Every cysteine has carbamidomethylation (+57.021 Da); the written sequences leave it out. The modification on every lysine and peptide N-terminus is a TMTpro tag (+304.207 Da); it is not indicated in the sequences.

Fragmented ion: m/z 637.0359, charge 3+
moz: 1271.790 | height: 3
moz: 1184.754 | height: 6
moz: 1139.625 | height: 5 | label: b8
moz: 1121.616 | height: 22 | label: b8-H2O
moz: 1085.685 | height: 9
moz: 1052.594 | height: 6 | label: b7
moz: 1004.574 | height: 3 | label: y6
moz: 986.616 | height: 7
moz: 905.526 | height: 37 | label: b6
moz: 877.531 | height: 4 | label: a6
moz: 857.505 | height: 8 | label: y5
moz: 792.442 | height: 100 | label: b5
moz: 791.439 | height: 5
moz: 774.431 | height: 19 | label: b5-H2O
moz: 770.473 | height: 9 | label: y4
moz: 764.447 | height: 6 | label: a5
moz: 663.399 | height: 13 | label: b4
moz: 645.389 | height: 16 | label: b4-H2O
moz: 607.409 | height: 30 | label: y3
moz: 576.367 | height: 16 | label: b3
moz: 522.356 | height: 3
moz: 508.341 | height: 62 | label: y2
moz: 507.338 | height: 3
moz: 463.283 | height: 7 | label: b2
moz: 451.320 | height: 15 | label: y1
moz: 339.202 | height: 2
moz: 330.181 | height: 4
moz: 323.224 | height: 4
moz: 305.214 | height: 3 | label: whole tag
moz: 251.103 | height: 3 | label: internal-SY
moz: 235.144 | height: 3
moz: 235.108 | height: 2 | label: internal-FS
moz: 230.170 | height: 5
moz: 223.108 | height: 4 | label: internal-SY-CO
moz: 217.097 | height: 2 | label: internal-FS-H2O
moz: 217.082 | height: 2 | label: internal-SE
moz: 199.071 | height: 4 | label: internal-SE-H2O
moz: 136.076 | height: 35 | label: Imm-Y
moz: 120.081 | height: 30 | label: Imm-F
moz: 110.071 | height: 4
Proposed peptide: SALSEIFSYVGK (confidence 99%)
PTMs: only the fixed ones
Elemental formula: C76[13C]14H143N15[15N]4O25
Theoretical neutral mass: 1908.0854 Da
Precursor error: +0.3 ppm
Explained intensity: 89%
Observed mass: 1908.086 Da
Residues the ladder does not order: S1-A2

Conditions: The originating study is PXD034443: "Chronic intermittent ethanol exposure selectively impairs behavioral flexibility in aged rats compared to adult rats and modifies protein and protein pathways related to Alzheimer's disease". The analysed material came from Rattus norvegicus. Conditions of this sample: material: hippocampus; time: young adult (8 weeks old at start); tmt mix: ethanol gavage and water gavage rats; fraction: 19. Digested with trypsin. MS instrument: Q Exactive HF.